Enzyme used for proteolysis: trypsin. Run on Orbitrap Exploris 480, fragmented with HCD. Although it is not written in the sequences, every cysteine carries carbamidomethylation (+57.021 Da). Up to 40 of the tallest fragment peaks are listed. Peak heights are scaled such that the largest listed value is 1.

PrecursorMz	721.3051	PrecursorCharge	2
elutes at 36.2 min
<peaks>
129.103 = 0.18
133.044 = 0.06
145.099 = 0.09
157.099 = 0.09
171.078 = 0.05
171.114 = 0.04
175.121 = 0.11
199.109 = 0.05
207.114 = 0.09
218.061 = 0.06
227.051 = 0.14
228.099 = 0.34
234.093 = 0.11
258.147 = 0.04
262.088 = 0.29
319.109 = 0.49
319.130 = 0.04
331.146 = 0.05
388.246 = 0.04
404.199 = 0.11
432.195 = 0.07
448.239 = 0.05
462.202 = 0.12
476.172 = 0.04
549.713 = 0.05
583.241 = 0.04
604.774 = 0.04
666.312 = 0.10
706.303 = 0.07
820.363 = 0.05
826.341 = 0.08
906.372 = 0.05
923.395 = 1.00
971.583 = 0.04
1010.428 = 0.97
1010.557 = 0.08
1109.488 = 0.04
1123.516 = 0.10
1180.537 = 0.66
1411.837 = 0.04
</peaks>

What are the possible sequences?
TCGISPCMSICR
Chance of being right: 99%

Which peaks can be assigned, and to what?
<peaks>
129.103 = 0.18 n/a
133.044 = 0.06 C(cam) immonium
145.099 = 0.09 n/a
157.099 = 0.09 n/a
171.078 = 0.05 n/a
171.114 = 0.04 internal GI
175.121 = 0.11 y_1
199.109 = 0.05 n/a
207.114 = 0.09 n/a
218.061 = 0.06 internal CG
227.051 = 0.14 n/a
228.099 = 0.34 n/a
234.093 = 0.11 a_2
258.147 = 0.04 internal GIS
262.088 = 0.29 b_2
319.109 = 0.49 b_3
319.130 = 0.04 n/a
331.146 = 0.05 internal CGI
388.246 = 0.04 n/a
404.199 = 0.11 a_4
432.195 = 0.07 b_4
448.239 = 0.05 y_3
462.202 = 0.12 y_7^2
476.172 = 0.04 n/a
549.713 = 0.05 n/a
583.241 = 0.04 n/a
604.774 = 0.04 n/a
666.312 = 0.10 y_5
706.303 = 0.07 n/a
820.363 = 0.05 n/a
826.341 = 0.08 y_6
906.372 = 0.05 y_7-NH3
923.395 = 1.00 y_7
971.583 = 0.04 n/a
1010.428 = 0.97 y_8
1010.557 = 0.08 n/a
1109.488 = 0.04 n/a
1123.516 = 0.10 y_9
1180.537 = 0.66 y_10
1411.837 = 0.04 n/a
</peaks>